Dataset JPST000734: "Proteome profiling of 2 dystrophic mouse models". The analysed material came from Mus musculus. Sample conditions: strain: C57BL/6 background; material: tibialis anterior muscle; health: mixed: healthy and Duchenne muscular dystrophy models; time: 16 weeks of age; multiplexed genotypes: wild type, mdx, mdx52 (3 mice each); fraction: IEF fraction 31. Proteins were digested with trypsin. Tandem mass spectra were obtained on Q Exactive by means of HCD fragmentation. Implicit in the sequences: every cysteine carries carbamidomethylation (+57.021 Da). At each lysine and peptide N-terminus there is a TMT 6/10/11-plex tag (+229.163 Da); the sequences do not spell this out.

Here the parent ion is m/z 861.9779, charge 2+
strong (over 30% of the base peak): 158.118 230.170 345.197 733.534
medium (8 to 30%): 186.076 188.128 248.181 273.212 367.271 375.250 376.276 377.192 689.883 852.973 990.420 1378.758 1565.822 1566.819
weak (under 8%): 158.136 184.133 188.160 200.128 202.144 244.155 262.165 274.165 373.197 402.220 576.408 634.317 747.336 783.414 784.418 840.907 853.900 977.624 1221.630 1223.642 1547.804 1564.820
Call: N(deam)GSEEQDKK 0.99
Modified residues: deamidation on N1
Calculated mass: 1721.9404 Da
Explained intensity: 49%
From protein: Kinectin (Ktn1, Q61595)
Residues: 174-182
Protein's organism: Mus musculus
Precursor neutral mass: 1721.941 Da
Stretches of unproven order: S3-E5, Q6-D7
Peak assignments: 230.17: whole tag, 345.20: b1+, 376.28: y1+, 402.22: b2+, 689.88: y8++, 733.53: y2+, 747.34: b5+, 852.97: precursor-H2O++, 990.42: b7+, 1378.76: y8+